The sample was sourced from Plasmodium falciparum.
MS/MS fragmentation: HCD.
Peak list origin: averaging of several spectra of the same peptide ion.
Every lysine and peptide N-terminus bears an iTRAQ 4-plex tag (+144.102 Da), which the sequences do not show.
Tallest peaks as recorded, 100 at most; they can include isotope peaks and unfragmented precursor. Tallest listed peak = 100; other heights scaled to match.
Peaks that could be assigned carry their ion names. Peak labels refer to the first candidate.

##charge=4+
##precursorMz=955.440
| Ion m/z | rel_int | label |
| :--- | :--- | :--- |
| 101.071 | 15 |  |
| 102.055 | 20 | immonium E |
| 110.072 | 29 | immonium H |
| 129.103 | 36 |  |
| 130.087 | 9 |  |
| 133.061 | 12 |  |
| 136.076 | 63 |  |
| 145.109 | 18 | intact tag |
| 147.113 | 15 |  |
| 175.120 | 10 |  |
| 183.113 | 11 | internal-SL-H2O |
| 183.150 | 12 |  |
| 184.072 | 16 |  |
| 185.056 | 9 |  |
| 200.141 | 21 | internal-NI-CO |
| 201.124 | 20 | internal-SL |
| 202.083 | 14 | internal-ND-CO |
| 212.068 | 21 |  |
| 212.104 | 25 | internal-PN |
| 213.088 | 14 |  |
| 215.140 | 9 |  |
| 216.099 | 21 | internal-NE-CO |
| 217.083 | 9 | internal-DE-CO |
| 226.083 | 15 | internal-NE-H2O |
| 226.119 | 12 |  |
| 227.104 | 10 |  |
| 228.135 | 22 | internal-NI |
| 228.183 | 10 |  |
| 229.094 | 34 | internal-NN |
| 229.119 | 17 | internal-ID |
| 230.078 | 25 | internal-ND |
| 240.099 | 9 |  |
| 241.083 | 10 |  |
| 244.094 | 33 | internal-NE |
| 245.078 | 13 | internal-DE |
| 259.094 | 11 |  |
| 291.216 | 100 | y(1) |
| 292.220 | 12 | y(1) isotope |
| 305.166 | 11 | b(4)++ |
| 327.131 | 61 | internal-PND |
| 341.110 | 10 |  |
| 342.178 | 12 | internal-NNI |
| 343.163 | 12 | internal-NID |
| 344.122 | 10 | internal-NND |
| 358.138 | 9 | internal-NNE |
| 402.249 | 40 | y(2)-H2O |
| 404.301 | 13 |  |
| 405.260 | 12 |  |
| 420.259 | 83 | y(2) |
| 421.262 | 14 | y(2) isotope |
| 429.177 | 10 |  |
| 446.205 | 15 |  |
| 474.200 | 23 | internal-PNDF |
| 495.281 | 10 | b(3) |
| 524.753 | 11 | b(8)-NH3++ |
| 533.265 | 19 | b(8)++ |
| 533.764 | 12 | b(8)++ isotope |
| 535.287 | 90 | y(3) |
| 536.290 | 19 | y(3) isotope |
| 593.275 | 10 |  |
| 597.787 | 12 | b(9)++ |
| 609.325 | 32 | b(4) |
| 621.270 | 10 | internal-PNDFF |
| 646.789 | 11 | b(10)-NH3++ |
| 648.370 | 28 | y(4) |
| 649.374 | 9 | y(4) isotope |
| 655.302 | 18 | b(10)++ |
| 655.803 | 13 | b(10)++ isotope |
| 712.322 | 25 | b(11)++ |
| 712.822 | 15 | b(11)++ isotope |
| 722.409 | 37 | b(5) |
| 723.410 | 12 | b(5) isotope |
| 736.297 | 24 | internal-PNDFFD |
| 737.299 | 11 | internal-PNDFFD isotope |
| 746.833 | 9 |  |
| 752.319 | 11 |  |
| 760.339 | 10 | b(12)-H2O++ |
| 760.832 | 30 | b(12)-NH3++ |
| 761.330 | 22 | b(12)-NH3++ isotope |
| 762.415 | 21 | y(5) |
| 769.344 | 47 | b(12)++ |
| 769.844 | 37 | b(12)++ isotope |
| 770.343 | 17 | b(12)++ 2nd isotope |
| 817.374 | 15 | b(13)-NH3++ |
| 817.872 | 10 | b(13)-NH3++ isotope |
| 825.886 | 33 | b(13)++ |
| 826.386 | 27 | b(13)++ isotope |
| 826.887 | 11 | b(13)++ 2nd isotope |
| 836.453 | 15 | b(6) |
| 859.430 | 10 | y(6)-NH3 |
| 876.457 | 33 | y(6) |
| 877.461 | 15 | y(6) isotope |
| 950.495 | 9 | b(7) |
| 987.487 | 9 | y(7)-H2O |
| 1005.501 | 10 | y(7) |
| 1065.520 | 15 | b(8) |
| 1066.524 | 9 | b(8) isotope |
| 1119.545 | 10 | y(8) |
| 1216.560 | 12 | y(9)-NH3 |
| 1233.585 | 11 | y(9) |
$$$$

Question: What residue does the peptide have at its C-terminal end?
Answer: Residue: lysine (K).

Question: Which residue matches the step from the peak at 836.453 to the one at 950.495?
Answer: The residue matching the gap of 114.042 is asparagine (N), residue mass 114.043.

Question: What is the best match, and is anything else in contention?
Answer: VHNNINNDEDNNLPNDFFDSLNNENNIDEK (0.99)

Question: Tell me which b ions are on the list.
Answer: b3, b4, b5, b6, b7, b8, b9, b10, b11, b12 and b13.

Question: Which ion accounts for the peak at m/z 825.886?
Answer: Assignment for m/z 825.886: b(13)++, i.e. the first 13 residues (VHNNINNDEDNNL), charge 2+.